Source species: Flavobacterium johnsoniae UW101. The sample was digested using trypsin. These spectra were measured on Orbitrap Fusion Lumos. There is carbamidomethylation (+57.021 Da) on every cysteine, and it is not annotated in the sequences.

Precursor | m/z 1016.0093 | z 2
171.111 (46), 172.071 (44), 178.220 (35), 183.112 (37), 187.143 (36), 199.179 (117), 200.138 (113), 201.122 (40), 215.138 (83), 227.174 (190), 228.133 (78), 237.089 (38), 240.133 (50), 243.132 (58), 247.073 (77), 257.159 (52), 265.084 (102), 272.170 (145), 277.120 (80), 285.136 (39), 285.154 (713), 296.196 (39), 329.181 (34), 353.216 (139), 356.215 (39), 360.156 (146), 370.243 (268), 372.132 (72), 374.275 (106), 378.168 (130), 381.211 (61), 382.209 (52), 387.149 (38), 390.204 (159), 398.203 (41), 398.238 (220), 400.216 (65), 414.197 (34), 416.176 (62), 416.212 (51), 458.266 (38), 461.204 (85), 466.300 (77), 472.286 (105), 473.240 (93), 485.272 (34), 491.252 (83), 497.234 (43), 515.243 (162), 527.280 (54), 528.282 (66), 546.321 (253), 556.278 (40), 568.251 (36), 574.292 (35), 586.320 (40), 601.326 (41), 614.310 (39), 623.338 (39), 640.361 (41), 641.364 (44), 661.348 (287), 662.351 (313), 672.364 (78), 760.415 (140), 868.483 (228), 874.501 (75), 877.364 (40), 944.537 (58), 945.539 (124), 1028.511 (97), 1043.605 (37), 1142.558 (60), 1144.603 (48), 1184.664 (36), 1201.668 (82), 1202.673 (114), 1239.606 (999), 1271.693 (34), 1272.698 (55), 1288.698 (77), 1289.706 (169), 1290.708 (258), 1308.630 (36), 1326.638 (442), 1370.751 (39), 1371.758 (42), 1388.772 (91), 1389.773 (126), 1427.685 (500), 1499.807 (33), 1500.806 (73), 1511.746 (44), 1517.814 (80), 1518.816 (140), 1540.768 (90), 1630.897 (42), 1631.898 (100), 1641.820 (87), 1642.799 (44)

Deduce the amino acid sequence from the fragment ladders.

A precursor at m/z 1016.0093 with charge 2+ means a neutral mass of 2030.004 Da.

The y ions, taken from the C-terminus, build up from water plus a proton (19.018):
y2 272.170: +253.152 = possibly P + R
y4 472.286: +200.116 = possibly L/I + S, or T + V
y5 601.326: +129.040 = E
y6 672.364: +71.038 = A
y8 868.483: +196.119 = possibly P + V
y9 1028.511: +160.028 = C(+57.02)
y10 1142.558: +114.047 = N
y11 1239.606: +97.048 = P
y12 1326.638: +87.032 = S
y13 1427.685: +101.047 = T
y14 1540.768: +113.083 = L/I
y15 1641.820: +101.052 = T
Mass difference, last y ion to MH+: 389.19 = a stretch of undetermined residues

From a start of one proton (1.007), the b ions read from the N-terminal end:
b2 227.174: +226.167 = a gap consistent with L/I + L/I
b3 390.204: +163.030 = M(+31.99)
b4 491.252: +101.048 = T

Sequence with mass gaps: {226.167}M[+31.9898]TLTSPNC{196.119}AE{200.116}{253.152}. Any L could be I.

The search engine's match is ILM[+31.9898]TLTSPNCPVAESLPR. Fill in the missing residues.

226.167: IL, 226.168 by calculation
196.119: PV, 196.121 by calculation
200.116: SL, 200.116 by calculation
253.152: PR, 253.154 by calculation
Total: 2030.018 Da calculated, 2030.004 Da from the precursor.

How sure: 90%
Ions assigned: y11 = 1239.61, y13 = 1427.69, y12 = 1326.64, y8 = 868.48, b2 = 227.17, b3 = 390.20, int(LM[+31.9898]T-H2O) = 360.16, y2 = 272.17, int(LM[+31.9898]T) = 378.17, a2 = 199.18, y4 = 472.29, y9 = 1028.51, b4-H2O = 473.24, y14 = 1540.77, y15 = 1641.82, b4 = 491.25, y6 = 672.36, int(PNC) = 372.13, y10 = 1142.56, y5 = 601.33, b5-H2O = 586.32, int(PNCPV) = 568.25, y12-H2O = 1308.63